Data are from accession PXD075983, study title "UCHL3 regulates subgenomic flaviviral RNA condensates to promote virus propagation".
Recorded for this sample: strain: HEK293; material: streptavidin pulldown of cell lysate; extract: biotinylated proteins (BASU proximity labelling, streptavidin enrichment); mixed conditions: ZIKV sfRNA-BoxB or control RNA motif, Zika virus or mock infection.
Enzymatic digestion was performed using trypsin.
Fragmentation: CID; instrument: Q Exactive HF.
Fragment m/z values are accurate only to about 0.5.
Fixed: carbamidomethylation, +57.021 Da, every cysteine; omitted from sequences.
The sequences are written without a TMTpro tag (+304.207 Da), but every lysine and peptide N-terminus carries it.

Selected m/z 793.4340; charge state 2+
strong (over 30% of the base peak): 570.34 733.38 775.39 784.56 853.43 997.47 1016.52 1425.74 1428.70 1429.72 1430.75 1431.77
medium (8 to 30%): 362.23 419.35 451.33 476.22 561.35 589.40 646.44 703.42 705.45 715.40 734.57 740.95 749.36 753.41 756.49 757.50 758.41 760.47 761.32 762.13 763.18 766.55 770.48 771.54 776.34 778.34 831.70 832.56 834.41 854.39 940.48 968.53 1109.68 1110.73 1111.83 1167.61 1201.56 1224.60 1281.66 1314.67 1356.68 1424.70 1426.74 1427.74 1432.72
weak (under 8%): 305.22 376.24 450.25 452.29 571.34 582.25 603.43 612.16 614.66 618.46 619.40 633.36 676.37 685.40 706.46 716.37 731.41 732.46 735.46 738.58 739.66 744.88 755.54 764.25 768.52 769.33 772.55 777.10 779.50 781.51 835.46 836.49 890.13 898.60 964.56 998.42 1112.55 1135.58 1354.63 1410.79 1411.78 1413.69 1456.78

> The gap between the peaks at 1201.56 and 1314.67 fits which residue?
Observed 113.11, residue mass 113.08, matched to leucine or isoleucine (L/I).

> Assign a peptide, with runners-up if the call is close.
GGGLGSPGEGGALPR
ID confidence: near certain

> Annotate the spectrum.
b1 (362.23), b2 (419.35), b3 (476.22), a4 (561.35), y6 (570.34), b4 (589.40), a5 (618.46), b5 (646.44), a6 (705.45), b6-H2O (715.40), b6 (733.38), b6+i (734.57), y8 (756.49), prec-H2O^2 (784.56), y9-NH3 (836.49), y9 (853.43), y9+i (854.39), y10 (940.48), y11 (997.47), b9 (1016.52), b11-H2O (1112.55), y13 (1167.61), b12 (1201.56), y14 (1224.60), b13 (1314.67), b14 (1411.78)

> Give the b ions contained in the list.
b1, b2, b3, b4, b5, b6, b9, b12, b13 and b14.

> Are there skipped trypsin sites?
No site was missed.

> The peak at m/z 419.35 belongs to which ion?
The m/z 419.35 peak is b2, meaning the first 2 residues (GG), charge 1+.